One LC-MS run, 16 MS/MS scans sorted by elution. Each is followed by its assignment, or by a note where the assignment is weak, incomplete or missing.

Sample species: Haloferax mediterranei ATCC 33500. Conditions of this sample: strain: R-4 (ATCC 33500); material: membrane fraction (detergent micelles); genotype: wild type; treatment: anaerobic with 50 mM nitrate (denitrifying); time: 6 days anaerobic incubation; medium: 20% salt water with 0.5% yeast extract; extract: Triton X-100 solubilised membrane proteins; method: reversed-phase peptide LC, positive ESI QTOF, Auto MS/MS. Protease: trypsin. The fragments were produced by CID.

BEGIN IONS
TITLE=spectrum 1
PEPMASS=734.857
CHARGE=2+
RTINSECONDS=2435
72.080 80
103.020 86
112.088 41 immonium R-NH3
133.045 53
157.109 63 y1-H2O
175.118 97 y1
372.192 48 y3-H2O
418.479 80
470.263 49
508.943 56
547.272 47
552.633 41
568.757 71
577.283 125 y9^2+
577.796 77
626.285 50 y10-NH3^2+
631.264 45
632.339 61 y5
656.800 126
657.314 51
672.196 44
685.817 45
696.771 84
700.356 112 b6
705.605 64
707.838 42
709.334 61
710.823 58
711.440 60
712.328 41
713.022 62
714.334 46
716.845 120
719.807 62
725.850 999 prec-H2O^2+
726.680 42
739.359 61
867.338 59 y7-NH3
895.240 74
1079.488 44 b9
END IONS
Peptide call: LSDLRDDLESQR plus a sodium ion in place of a proton (+21.982 Da), site not determined
ID confidence: tentative, 40%

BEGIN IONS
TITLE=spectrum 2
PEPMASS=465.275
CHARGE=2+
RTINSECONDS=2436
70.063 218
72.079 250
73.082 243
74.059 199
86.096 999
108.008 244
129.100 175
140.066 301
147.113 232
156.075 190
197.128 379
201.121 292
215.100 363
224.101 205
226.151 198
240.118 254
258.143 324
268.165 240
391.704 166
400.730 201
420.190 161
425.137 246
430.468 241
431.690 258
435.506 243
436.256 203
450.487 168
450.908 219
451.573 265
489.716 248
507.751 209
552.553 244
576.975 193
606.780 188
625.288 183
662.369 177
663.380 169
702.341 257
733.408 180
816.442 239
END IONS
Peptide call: unassigned

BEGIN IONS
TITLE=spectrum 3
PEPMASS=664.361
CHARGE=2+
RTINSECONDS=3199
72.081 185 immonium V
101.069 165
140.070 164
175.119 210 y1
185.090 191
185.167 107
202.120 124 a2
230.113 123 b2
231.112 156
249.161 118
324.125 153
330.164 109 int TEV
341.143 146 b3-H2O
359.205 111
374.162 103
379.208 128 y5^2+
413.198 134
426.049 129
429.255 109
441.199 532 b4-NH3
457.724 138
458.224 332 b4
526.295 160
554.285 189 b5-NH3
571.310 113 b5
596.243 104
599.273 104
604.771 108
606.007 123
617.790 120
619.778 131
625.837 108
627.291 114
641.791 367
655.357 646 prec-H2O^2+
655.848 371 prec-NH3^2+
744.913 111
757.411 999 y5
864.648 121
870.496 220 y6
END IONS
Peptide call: QTEVIPQWK[+43.0058]R
ID confidence: tentative, 40%

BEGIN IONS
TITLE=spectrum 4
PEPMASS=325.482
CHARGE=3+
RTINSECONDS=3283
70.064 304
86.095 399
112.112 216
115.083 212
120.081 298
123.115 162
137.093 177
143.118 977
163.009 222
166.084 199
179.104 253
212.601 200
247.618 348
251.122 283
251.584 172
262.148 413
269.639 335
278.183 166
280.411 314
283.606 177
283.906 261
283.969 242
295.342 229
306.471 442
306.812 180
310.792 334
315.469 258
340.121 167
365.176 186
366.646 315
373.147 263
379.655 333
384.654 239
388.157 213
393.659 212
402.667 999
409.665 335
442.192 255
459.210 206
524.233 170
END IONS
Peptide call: no confident match

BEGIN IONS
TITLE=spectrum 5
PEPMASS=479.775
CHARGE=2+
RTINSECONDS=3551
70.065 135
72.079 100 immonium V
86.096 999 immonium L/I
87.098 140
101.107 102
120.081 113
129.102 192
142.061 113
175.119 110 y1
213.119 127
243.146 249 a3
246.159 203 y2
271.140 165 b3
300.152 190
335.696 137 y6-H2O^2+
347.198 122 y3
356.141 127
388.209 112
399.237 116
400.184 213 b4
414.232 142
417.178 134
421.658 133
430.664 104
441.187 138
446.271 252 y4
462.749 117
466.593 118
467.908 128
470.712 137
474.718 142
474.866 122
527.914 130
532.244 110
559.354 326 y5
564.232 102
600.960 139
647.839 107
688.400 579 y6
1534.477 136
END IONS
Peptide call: [+43.0058]-GGLELVTAR
ID confidence: fairly confident, 85%
Chemical formula: C40H71N13O14
Bond coverage: 6 of 8
From protein: A24 family peptidase (pppA, I3R8U1)

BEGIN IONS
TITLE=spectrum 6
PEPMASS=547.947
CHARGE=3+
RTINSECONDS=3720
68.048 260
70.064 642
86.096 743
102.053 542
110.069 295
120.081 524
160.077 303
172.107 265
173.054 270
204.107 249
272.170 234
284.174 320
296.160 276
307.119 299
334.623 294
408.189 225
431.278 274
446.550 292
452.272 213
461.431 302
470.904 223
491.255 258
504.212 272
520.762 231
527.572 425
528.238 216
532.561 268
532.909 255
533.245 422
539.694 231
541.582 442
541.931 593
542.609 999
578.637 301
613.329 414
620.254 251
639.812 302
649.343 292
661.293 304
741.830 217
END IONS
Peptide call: no confident match

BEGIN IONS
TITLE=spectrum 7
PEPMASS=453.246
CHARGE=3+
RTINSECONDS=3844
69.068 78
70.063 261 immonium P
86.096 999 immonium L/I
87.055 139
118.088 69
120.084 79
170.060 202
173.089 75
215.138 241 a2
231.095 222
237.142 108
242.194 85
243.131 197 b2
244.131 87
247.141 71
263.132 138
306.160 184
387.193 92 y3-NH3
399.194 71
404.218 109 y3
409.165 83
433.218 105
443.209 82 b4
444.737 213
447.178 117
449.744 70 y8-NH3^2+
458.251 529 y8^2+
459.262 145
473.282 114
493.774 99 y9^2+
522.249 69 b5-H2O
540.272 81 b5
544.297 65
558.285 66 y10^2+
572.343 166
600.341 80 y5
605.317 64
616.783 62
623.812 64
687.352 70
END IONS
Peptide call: IEEAPFAT[-18.0106]LTQR
ID confidence: fairly confident, 85%
Chemical formula: C61H96N16O19
Bond coverage: 6 of 11
From protein: ABC transporter substrate-binding protein (dppA, I3R0P6)

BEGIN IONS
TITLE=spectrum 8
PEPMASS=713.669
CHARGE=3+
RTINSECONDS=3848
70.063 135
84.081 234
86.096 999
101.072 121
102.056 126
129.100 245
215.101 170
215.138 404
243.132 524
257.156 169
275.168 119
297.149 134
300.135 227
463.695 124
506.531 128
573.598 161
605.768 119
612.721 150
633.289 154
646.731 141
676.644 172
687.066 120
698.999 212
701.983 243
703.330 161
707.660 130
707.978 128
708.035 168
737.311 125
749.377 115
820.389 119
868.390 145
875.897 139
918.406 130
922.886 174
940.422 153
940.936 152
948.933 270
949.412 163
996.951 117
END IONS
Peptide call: unidentified

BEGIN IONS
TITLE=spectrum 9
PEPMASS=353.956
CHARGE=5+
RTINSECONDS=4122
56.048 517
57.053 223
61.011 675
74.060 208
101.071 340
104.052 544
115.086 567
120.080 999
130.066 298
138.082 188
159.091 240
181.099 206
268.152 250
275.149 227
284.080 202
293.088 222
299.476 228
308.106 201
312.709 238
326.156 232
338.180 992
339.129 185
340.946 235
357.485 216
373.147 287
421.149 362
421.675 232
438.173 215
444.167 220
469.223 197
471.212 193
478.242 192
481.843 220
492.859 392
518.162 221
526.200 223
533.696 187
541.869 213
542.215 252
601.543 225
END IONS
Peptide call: unidentified

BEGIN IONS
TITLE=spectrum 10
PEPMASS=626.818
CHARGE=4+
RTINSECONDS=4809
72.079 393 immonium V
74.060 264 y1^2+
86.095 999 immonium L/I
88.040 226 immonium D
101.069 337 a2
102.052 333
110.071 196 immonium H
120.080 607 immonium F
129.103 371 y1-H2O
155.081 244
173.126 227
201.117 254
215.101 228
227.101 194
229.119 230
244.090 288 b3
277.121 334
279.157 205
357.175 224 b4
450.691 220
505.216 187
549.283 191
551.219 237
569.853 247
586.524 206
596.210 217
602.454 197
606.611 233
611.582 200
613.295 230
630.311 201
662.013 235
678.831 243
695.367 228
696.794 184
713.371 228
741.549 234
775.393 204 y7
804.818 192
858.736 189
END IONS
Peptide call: GADIVYHAAGATGLGVFEAAEEK[+43.0058]GK
ID confidence: doubtful, 15%
Lower-ranked matches: GADIVYHAAGATGLGVFEAAEEKGK[+43.0058] - doubtful, 10%

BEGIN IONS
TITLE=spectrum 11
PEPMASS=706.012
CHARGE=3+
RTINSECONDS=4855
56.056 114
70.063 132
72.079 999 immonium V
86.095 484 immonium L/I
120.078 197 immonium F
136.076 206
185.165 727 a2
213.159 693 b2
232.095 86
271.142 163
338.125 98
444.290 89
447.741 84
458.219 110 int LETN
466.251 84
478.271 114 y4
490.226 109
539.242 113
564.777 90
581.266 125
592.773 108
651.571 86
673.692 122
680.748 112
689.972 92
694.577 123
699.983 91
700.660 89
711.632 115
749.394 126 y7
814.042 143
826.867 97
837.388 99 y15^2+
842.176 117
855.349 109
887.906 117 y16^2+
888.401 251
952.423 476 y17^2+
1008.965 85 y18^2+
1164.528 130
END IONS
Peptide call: VLETNLSVEMDNGDVGVFR with a sodium ion in place of a proton (+21.982 Da); the site is not settled
ID confidence: doubtful, 35%

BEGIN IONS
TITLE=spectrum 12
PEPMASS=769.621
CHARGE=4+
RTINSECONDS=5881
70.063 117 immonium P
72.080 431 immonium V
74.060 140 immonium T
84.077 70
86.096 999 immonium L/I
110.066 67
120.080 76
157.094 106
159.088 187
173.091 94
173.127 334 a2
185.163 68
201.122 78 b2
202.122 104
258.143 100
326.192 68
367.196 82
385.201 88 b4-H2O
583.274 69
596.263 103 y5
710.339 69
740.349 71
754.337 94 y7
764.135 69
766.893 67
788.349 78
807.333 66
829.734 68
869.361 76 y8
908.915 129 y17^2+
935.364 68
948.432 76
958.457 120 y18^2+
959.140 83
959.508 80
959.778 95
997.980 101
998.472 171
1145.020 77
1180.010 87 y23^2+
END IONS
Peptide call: LSTTVTNADGEAVIEGEAVVLVDSAPDHVE + a potassium ion in place of a proton (+37.956 Da) (site open)
ID confidence: tentative, 40%

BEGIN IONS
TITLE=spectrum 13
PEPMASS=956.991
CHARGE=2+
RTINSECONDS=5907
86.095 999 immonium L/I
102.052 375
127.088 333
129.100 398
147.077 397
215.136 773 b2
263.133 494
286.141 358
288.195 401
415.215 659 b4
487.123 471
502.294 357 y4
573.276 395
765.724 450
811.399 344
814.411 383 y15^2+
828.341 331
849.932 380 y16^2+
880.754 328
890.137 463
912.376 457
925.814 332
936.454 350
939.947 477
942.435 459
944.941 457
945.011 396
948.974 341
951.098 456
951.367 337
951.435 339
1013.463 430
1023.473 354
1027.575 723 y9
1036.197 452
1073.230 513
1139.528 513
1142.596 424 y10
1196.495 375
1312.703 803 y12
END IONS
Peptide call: TLAEN[+0.9840]AGLDPIDSLVDLR
ID confidence: tentative, 60%
Lower-ranked matches: TLAENAGLDPIDSLVDLR picked at isotope +1 - doubtful, 10%

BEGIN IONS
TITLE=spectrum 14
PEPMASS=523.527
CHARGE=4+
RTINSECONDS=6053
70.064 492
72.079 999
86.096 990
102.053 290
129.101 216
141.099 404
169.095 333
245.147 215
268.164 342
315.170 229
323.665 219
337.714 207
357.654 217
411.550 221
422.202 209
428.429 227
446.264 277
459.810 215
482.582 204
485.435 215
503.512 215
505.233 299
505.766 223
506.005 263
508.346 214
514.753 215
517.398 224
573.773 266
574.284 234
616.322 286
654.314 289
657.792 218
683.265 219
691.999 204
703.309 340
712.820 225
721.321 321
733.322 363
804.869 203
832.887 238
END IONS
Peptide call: unassigned

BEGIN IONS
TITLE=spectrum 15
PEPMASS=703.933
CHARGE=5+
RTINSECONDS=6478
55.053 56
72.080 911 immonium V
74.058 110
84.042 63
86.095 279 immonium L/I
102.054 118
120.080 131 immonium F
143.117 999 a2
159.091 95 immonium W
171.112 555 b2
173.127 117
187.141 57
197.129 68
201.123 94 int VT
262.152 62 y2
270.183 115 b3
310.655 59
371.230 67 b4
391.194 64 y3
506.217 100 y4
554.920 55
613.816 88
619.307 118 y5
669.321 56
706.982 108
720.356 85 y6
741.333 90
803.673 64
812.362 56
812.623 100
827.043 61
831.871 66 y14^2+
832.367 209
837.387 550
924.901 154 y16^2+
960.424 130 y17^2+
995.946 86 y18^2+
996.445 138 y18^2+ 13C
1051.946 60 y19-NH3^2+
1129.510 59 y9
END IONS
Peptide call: AVVTIRPGEWDATEAAGEPAVEVFDFTLDESR with a calcium ion in place of two protons (+37.947 Da) (unlocalised)
ID confidence: tentative, 40%

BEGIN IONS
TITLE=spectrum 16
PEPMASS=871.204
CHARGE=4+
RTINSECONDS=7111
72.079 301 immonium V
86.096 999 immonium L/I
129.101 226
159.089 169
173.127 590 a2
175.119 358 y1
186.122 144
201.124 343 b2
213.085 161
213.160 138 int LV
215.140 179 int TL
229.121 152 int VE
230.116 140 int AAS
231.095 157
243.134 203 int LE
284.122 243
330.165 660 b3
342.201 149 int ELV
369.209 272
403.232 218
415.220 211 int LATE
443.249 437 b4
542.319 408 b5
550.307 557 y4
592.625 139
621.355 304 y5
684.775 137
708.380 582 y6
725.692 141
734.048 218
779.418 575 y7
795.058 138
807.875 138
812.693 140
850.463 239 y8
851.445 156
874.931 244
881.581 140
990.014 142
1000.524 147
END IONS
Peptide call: SLELVEVNPILDEHNETATLATELAASAFGK[+43.0058]R
ID confidence: tentative, 40%